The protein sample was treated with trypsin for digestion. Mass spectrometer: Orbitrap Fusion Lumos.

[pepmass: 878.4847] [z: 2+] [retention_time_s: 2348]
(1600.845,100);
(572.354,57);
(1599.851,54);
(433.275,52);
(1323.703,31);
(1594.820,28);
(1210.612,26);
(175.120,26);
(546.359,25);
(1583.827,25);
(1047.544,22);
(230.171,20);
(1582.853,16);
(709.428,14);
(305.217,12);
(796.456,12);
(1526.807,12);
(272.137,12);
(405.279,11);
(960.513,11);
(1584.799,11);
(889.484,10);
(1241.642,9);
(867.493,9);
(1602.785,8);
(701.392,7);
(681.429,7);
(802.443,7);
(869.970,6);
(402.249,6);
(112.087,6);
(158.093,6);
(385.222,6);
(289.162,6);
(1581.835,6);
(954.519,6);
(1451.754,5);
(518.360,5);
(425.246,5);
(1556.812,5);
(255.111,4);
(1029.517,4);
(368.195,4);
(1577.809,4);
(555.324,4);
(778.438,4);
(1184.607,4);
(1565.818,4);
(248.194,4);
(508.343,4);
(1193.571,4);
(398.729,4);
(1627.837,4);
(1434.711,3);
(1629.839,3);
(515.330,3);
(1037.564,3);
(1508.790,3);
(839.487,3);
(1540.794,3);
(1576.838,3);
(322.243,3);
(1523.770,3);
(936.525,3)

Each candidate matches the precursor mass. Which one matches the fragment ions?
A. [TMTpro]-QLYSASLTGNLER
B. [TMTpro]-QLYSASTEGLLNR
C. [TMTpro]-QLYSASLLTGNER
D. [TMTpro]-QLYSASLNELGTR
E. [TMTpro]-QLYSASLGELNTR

Answer: B
b and y ions with a match: 14 for A, 21 for B, 14 for C, 14 for D and 14 for E.

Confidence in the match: 0.99
Peak assignments: 112.087 Imm-R-NH3, 158.093 y1-NH3, 175.120 y1, 272.137 y2-NH3, 289.162 y2, 305.217 cleaved tag, 385.222 y3-NH3, 402.249 y3, 405.279 a1, 433.275 b1, 515.330 y4, 518.360 a2, 546.359 b2, 555.324 y5-NH3, 572.354 y5, 681.429 a3, 701.392 y6, 709.428 b3, 778.438 b4-H2O, 796.456 b4, 802.443 y7, 867.493 b5, 869.970 prec-NH3 2+, 889.484 y8, 936.525 b6-H2O, 954.519 b6, 960.513 y9, 1029.517 y10-H2O, 1037.564 b7-H2O, 1047.544 y10, 1184.607 b8, 1193.571 y11-NH3, 1210.612 y11, 1241.642 b9, 1323.703 y12, 1581.835 b12